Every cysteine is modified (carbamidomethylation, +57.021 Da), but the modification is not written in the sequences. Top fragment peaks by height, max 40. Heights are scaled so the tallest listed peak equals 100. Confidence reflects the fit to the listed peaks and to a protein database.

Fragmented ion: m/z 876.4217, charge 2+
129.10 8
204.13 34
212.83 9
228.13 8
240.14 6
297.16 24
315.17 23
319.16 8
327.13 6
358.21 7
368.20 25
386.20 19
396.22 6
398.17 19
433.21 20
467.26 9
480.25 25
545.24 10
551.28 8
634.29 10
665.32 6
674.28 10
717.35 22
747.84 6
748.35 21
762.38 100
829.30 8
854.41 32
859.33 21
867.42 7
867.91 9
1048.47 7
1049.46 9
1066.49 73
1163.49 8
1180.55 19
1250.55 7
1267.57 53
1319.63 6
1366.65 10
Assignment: ASVGAVSNPDHGNINDGK
Est. probability: 99%
Alternatives: none found
Elemental formula: C71H114N24O28
Calculated monoisotopic mass: 1750.8234 Da
Intensity explained: 64%
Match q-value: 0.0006
Organism: Brucella abortus
Peptide ends: one end was not made by the enzyme
Residues the ladder does not order: A1-V3, P9-D10, G12-I14, G17-K18
Fragment assignments: y2 204.13, y3 319.16, y4 433.21, y7 717.35, y8 854.41, y10 1066.49, y11 1180.55, y12 1267.57, y12(2+) 634.29, y13 1366.65, y15(2+) 747.84, b4 315.17, b5 386.20, b14 1319.63, y1-H2O 129.10, y10-NH3 1049.46, y12-NH3 1250.55, b3-H2O 240.14, b4-H2O 297.16, b5-H2O 368.20, b6-H2O 467.26, a5 358.21, prec-H2O(2+) 867.42, prec-NH3(2+) 867.91, int NI 228.13, int NPD 327.13

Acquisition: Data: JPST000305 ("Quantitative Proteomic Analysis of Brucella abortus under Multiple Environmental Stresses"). The analysed material came from Brucella abortus. Sample conditions: strain: 104-M; material: cells. Proteolytic enzyme: trypsin. MS instrument: Q Exactive.